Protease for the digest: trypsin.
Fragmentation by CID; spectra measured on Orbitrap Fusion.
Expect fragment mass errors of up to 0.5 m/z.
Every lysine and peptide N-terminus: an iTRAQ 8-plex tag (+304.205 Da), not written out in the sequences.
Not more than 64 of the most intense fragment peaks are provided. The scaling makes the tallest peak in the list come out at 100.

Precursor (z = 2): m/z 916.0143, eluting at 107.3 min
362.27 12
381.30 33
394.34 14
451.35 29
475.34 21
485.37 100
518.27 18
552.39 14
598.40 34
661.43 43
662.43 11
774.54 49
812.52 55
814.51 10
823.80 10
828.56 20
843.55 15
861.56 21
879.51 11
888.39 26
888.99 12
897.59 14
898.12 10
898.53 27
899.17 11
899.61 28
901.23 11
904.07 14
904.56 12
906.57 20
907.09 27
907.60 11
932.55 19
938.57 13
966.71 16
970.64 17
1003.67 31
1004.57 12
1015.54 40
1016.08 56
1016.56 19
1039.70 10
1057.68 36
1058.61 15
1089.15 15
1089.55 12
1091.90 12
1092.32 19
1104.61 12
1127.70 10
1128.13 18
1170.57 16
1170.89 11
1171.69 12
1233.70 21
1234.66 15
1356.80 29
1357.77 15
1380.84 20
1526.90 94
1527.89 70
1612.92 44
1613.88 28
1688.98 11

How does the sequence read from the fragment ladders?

From precursor m/z 916.0143 and charge 2+, the neutral mass comes to 1830.014 Da.

y ladder, starting at 19.018 for water plus a proton, read from the C-terminus:
y1 451.35: +432.33 = K(+304.21)
y2 598.40: +147.05 = F
y4 828.56: +230.16 = a gap that could be D + D, or E + T, or M + V
y5 899.61: +71.05 = A
y6 970.64: +71.03 = A
y7 1057.68: +87.04 = S
y 1356.80: +299.12 = a gap that could be L/I + W
Gap between the last y ion and the whole peptide (MH+): 474.22 = a gap that could be A + V, or G + L/I, after taking off the terminal +304.21

b ions, from the N-terminus, starting at a proton (1.007):
b1 362.27: +361.26 = G with the terminal +304.21
b2 475.34: +113.07 = L/I
b 661.43: +186.09 = a gap that could be W, or A + D, or E + G, or S + V
b 774.54: +113.11 = L/I
b 861.56: +87.02 = S
b 932.55: +70.99 = A
b 1003.67: +71.12 = A
b 1104.61: +100.94 = T
b 1233.70: +129.09 = E
b 1380.84: +147.14 = F
Taking water and the last b ion from MH+ leaves 432.17 = K(+304.21)

These steps get as far as GL[gap 186.09]LSAATEFK, leaving the gaps open. I and L are not distinguished.

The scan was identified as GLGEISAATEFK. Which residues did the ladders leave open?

GE accounts for the 186.09 gap (calc. 186.064).
Total: 1830.035 Da calculated, 1830.014 Da from the precursor.

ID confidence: very high, 99%
Fragment annotation:
mz,ion
451.35,y1
598.40,y2
828.56,y4
899.61,y5
970.64,y6
1057.68,y7
1356.80,y10
362.27,b1
475.34,b2
661.43,b4
774.54,b5
861.56,b6
932.55,b7
1003.67,b8
1104.61,b9
1233.70,b10
1380.84,b11
843.55,b6-H2O
904.56,a7
907.09,parent-H2O^2
662.43,b4 isotope
1004.57,b8 isotope
1058.61,y7 isotope
1234.66,b10 isotope
1357.77,y10 isotope